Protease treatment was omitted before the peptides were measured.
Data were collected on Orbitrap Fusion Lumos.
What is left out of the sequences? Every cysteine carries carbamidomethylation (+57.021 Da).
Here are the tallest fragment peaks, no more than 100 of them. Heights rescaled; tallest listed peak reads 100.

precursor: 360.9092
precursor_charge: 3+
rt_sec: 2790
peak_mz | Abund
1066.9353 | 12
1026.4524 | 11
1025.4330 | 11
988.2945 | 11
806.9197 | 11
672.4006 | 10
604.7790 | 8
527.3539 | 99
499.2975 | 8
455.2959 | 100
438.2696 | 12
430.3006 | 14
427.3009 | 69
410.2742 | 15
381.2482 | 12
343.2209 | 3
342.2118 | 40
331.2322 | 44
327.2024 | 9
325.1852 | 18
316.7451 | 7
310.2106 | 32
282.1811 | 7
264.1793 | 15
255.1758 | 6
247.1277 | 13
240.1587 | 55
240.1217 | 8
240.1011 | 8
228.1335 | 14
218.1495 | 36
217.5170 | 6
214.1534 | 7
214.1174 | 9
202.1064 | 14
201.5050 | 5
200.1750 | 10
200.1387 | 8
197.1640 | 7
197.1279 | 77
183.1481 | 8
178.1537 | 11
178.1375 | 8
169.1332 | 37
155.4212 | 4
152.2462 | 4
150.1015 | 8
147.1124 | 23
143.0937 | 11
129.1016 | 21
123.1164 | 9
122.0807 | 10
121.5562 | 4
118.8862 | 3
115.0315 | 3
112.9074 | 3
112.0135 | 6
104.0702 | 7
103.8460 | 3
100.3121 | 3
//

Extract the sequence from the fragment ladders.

Given a precursor m/z of 360.9092 and a charge of 3+, the neutral mass equals 1079.706 Da.

y series | from C-terminus | start H2O + H+ (19.018):
y1 147.1124: +128.0946 = K
y2 218.1495: +71.0371 = A
y3 331.2322: +113.0827 = L/I
y4 430.3006: +99.0684 = V
y5 527.3539: +97.0533 = P
From: last y ion; to: whole peptide (MH+); difference: 553.36 = a gap (residues unknown)

b fragments, read from the N-terminus, starting with one proton (1.007):
b? 342.2118: +341.2045 = a gap (residues unknown)
b? 455.2959: +113.0841 = L/I

Across the two ladders, b 455.2959 to the complement of y 527.3539: 99.07 = V

These singly charged ions give only part of the sequence: <341.2045>LVPVLAK. Each L may be isoleucine.

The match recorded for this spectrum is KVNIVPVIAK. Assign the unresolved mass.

KVN weighs 341.206, for the gap of 341.2045.
The whole peptide comes to 1079.707 Da, against 1079.706 measured.

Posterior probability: 99%
Annotation:
| m/z | ion |
|---|---|
| 129.1016 | y1-H2O |
| 147.1124 | y1 |
| 200.1387 | y2-H2O |
| 200.1750 | a2 |
| 218.1495 | y2 |
| 264.1793 | y5^2+ |
| 310.2106 | internal IVP |
| 325.1852 | b3-NH3 |
| 327.2024 | internal VNI |
| 331.2322 | y3 |
| 342.2118 | b3 |
| 381.2482 | internal PVIA |
| 427.3009 | a4 |
| 430.3006 | y4 |
| 438.2696 | b4-NH3 |
| 455.2959 | b4 |
| 527.3539 | y5 |